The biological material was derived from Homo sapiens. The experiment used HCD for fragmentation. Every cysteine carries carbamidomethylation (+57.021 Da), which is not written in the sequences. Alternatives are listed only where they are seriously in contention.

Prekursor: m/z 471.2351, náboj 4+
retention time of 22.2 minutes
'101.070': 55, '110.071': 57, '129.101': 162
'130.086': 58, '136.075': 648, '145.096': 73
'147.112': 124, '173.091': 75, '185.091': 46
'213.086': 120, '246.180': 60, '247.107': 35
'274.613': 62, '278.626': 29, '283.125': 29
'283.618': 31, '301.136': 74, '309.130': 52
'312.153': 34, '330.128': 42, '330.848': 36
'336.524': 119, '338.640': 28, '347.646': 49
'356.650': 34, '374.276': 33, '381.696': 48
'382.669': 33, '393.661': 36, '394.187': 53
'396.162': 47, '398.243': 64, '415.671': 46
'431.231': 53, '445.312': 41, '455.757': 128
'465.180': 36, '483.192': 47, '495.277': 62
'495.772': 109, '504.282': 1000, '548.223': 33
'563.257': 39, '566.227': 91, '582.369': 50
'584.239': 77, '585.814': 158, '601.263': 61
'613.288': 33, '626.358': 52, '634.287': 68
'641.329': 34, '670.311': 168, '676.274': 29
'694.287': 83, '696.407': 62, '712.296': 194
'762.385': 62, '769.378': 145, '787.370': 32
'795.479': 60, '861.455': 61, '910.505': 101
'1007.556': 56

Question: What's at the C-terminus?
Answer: Lysine, symbol K.

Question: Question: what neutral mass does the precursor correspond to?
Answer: 1880.911 Da, calculated as (m/z − 1.00728) × 4.

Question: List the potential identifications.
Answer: GNHSSTQYPDVNHAKVK [99%]

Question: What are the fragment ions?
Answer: 147.112 y1 | 246.180 y2 | 374.276 y3 | 445.312 y4 | 582.369 y5 | 696.407 y6 | 795.479 y7 | 398.243 y7++ | 910.505 y8 | 455.757 y8++ | 1007.556 y9 | 504.282 y9++ | 336.524 y9+++ | 585.814 y10++ | 309.130 b3 | 396.162 b4 | 483.192 b5 | 584.239 b6 | 712.296 b7 | 356.650 b7++ | 129.101 y1-H2O | 130.086 y1-NH3 | 495.277 y9-H2O++ | 495.772 y9-NH3++ | 641.329 y11-NH3++ | 465.180 b5-H2O | 566.227 b6-H2O | 283.618 b6-H2O++ | 694.287 b7-H2O | 347.646 b7-H2O++ | 185.091 int PD-CO | 213.086 int PD | 312.153 int PDV | 563.257 int PDVNH | 634.287 int PDVNHA | 101.070 immonium Q | 110.071 immonium H | 136.075 immonium Y

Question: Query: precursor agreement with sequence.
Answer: theoretical_mz=471.2355; error=-0.9 ppm.